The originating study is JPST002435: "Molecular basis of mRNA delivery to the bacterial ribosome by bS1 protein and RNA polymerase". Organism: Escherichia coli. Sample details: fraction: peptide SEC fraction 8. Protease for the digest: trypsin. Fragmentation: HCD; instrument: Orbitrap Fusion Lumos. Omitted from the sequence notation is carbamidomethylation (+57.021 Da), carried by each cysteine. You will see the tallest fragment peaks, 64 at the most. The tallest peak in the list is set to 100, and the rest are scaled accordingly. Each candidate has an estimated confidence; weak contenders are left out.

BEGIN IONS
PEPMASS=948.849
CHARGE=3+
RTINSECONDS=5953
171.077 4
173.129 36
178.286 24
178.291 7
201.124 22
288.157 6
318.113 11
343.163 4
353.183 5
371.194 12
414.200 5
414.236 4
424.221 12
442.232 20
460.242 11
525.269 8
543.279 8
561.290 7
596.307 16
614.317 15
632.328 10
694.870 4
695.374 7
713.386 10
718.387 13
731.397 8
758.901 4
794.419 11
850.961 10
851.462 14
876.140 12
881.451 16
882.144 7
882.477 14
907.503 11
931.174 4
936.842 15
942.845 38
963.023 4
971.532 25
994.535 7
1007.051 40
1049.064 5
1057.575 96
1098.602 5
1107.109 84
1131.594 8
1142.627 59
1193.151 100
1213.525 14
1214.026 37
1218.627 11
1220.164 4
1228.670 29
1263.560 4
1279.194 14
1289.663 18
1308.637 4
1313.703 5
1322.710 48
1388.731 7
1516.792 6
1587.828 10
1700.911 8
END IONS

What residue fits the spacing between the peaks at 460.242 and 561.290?
The separation is 101.048, consistent with threonine (T) at residue mass 101.048.

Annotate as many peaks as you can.
718.387 y7+, 881.451 y8+ +Y, 994.535 y9+ +I, 1131.594 y10+ +H, 1218.627 y11+ +S, 1289.663 y12+ +A, 1388.731 y13+ +V, 694.870 y13++, 1516.792 y14+ +Q, 758.901 y14++, 1587.828 y15+ +A, 794.419 y15++, 1700.911 y16+ +I, 850.961 y16++, 907.503 y17++ +I, 971.532 y18++ +Q, 1007.051 y19++ +A, 1057.575 y20++ +T, 1107.109 y21++ +V, 1142.627 y22++ +A, 1193.151 y23++ +T, 1228.670 y24++ +A, 1279.194 y25++ +T, 1322.710 y26++ +S, 882.144 y26+++, 201.124 b2+ +SI, 288.157 b3+ +S, 460.242 b5+ +TA, 561.290 b6+ +T, 632.328 b7+ +A, 731.397 b8+ +V, 963.023 y18-NH3++, 1049.064 y20-NH3++, 1098.602 y21-NH3++, 1220.164 y24-NH3++, 1313.703 y26-H2O++, 371.194 b4-H2O+, 442.232 b5-H2O+, 543.279 b6-H2O+, 614.317 b7-H2O+, 713.386 b8-H2O+, 173.129 a2+, 942.845 prec-H2O+++, 414.236 int TAQI, 851.462 y16++ 13C, 882.477 y26+++ 13C

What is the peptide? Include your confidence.
SISTATAVTAQIIAQVASHIYGGTTINR
ID confidence: very high, 99%